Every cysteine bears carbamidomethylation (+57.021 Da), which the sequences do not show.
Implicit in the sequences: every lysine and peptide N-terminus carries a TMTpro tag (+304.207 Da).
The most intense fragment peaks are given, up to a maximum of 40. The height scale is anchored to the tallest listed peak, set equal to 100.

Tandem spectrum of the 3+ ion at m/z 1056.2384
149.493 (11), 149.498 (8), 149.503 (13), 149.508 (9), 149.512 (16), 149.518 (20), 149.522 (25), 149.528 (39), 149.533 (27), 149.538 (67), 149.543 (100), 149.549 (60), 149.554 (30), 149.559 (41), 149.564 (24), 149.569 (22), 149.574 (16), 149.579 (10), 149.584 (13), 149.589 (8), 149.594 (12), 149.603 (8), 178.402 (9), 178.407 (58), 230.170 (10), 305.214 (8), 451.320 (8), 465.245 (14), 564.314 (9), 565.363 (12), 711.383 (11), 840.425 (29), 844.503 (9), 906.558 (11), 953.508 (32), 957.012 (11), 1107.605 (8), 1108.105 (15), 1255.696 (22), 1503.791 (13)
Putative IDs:
  CVFELPAENDKPHDVEINK: 0.99
Mods: only the fixed ones
Formula: C122[13C]21H227N29[15N]6O42S
Calculated mass: 3165.6950 Da
Intensity explained: 22%
Bonds covered: 10 of 18
Ion assignments: 305.21 [tag ion]; 451.32 [y1]; 465.25 [b1]; 564.31 [b2]; 565.36 [y2]; 711.38 [b3]; 840.43 [b4]; 844.50 [y9 2+]; 906.56 [y5]; 953.51 [b5]; 1107.61 [y14 2+]; 1108.11 [y14 2+ iso1]; 1255.70 [y8]

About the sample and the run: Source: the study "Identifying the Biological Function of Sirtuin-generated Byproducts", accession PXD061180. Organism: Homo sapiens. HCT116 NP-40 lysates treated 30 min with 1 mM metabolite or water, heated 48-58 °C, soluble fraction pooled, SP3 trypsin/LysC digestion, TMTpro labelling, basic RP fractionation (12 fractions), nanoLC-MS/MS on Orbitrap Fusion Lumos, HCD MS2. The sample: strain: HCT116; material: cell lysate; extract: soluble fraction after 48-58 °C heat gradient; multiplexed treatments: water control, O-acetyl-ADP-ribose, ADP-ribose, nicotinamide, NAD, AMP (1 mM each). Proteolysis: trypsin. MS2 spectra: HCD, acquired on Orbitrap Fusion Lumos.